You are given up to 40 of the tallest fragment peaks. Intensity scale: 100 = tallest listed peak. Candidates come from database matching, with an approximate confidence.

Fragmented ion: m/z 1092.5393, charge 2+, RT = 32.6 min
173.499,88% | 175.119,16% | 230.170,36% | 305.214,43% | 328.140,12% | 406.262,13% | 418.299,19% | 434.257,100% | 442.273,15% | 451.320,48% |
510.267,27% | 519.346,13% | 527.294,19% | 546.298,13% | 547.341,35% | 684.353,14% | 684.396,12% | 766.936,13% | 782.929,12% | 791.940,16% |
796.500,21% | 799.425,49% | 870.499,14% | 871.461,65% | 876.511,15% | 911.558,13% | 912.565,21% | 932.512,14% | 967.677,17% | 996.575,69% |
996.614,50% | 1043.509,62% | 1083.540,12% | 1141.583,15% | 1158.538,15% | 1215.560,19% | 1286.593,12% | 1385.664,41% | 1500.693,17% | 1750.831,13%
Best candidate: (tmtpro)-EIHDVAGDGDSLGSPGPTR
Chance of being right: 0.90
Other contenders: none in contention
Modifications: a TMTpro tag on the N-terminus
Elemental formula: C85[13C]7H147N25[15N]2O34
Monoisotopic mass: 2183.0779 Da
Intensity explained: 54%
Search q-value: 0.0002
Neutral mass: 2183.064 Da
Order not fixed by the main ion series: G9-D10, S11-S14, P15-T18
Explained peaks: y1 (175.119), whole tag (305.214), a1 (406.262), b1 (434.257), y5-NH3 (510.267), a2 (519.346), y5 (527.294), b2 (547.341), b3 (684.396), b4 (799.425), y9 (871.461), y11 (1043.509), p-H2O++ (1083.540), b8 (1141.583), y12 (1158.538), y13 (1215.560), y14 (1286.593), y15 (1385.664), y16 (1500.693), y18 (1750.831)

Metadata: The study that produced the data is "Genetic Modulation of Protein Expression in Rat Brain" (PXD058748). Sample origin: Rattus norvegicus. The sample: material: whole brain. Digestion protease: trypsin. Measured on Orbitrap Fusion (HCD).